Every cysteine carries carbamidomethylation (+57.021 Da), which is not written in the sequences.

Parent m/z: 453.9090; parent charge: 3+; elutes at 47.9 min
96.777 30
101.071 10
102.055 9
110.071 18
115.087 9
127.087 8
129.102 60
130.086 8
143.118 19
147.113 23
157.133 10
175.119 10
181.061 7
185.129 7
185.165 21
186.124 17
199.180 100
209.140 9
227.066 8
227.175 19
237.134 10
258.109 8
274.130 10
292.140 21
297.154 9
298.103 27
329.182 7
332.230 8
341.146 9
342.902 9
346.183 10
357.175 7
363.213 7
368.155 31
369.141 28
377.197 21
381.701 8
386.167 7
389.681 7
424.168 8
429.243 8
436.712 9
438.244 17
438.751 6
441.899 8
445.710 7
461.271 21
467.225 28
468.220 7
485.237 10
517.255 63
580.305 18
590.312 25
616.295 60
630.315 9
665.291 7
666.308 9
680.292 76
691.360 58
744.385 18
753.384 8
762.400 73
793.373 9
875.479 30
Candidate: QDAAVLATEEGKK (99%)
Modified residues: none
Calculated mass: 1358.7042 Da
Explained intensity: 46%
Backbone bonds with an ion: 8 of 12
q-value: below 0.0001
Protein: Flagellar protein FliL (fliL, P0ABY0)
Species: Escherichia coli
Observed mass: 1358.705 Da
Explained peaks: y7 762.400 | y1-18 129.102 | y6 691.360 | b4-18 368.155 | y8 875.479 | b4-17 369.141 | b5-18 467.225 | b3-17 298.103 | y5 590.312 | y1 147.113 | y4 461.271 | b6-18 580.305 | y7-18 744.385 | y8(2+) 438.244 | y6(2+) 346.183 | a1 101.071 | b5 485.237 | immonium E 102.055 | b2-17 227.066 | y7(2+) 381.701 | b8-17 753.384 | y8-18(2+) 429.243 | y3 332.230 | internal-DAA 258.109 | y1-17 130.086 | internal-DAAV 357.175 | b4 386.167

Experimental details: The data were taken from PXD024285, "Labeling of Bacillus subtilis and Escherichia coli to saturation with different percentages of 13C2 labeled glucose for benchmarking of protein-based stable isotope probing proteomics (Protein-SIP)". The study covers Escherichia coli and Bacillus subtilis subsp. subtilis 6051-HGW. Protease: trypsin. Setup: Q Exactive Plus, HCD.